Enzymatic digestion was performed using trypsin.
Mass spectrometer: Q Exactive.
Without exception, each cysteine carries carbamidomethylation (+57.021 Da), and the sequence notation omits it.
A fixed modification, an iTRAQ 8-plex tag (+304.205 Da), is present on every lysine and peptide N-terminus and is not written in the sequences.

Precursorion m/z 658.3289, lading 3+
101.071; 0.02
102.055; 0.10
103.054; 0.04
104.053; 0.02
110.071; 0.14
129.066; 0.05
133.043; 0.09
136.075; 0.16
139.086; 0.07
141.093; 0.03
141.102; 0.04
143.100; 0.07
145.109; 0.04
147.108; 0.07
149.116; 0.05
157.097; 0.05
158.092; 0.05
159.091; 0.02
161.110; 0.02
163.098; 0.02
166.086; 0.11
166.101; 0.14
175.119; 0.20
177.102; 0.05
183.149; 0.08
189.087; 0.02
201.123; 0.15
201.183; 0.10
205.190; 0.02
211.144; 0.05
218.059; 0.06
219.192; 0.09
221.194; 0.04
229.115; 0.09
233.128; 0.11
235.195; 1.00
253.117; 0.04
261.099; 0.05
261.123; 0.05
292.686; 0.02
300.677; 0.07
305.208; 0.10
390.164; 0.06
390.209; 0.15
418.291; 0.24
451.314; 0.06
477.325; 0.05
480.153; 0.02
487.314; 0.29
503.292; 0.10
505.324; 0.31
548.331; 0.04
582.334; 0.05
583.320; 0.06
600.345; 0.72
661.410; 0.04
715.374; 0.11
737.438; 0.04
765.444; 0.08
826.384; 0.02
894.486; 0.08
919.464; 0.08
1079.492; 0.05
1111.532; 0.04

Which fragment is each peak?
175.119 y1, 390.209 y4, 503.292 y5, 600.345 y6, 300.677 y6++, 715.374 y7, 919.464 y9, 1079.492 y10, 505.324 b2, 765.444 b4, 894.486 b5, 1111.532 b7, 158.092 y1-NH3, 582.334 y6-H2O, 583.320 y6-NH3, 487.314 b2-H2O, 183.149 internal PL-CO, 211.144 internal PL, 218.059 internal CG, 233.128 internal PY-CO, 261.123 internal PY, 390.164 internal PYE, 480.153 internal CGFD, 102.055 immonium E, 133.043 immonium C(cam), 136.075 immonium Y

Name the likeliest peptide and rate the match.
  LSPYECGFDPLGSAR, 99%

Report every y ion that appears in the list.
y1, y4, y5, y6, y7, y9 and y10.

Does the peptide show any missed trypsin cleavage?
Zero missed sites.

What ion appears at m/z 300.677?
The signal at m/z 300.677 is annotated y6++: the last 6 residues (PLGSAR), charge 2+.

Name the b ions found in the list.
b2, b4, b5 and b7.